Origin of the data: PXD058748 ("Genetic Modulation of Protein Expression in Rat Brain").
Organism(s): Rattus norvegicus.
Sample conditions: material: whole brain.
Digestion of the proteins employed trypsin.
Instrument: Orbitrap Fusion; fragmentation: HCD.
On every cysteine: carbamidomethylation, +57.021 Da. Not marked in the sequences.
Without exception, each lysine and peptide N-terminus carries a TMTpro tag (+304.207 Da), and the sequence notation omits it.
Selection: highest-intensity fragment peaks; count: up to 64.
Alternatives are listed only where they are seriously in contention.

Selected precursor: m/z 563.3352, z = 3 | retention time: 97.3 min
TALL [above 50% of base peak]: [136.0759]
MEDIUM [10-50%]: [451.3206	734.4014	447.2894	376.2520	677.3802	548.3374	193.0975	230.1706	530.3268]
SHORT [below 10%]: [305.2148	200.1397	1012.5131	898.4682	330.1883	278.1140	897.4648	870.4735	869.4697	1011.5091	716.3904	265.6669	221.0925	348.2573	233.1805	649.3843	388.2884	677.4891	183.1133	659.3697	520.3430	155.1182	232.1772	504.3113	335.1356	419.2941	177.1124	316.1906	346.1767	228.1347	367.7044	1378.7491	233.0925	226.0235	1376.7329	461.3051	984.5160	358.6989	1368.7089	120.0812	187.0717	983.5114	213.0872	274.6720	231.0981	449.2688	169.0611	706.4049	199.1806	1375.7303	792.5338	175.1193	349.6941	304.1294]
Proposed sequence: AATEGYNILK
ID confidence: very strong, 99%
Calculated monoisotopic mass: 1686.9802 Da
Error: +2.1 ppm
Explained intensity: 82%
Cleavages seen: 8 of 9
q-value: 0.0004
Protein: Isoaspartyl peptidase/L-asparaginase (Asrgl1, Q8VI04)
Organism: Rattus norvegicus
Neutral mass: 1686.984 Da
Order not fixed by the main ion series: none
Interpreted peaks: 451.3206 is y(1)+ +K; 677.4891 is y(3)+ +IL; 376.2520 is b(1)+ +A; 447.2894 is b(2)+ +A; 548.3374 is b(3)+ +T; 677.3802 is b(4)+ +E; 734.4014 is b(5)+ +G; 897.4648 is b(6)+ +Y; 1011.5091 is b(7)+ +N; 530.3268 is b(3)-H2O+; 659.3697 is b(4)-H2O+; 716.3904 is b(5)-H2O+; 348.2573 is a(1)+; 419.2941 is a(2)+; 520.3430 is a(3)+; 649.3843 is a(4)+; 706.4049 is a(5)+; 869.4697 is a(6)+; 983.5114 is a(7)+; 169.0611 is int. EG-H2O; 187.0717 is int. EG; 193.0975 is int. GY-CO; 200.1397 is int. NI-CO; 213.0872 is int. TE-H2O; 221.0925 is int. GY; 228.1347 is int. NI; 231.0981 is int. TE; 278.1140 is int. YN; 335.1356 is int. GYN; 136.0759 is Y immonium; 305.2148 is intact tag; 870.4735 is a(6)+ isotope; 984.5160 is a(7)+ isotope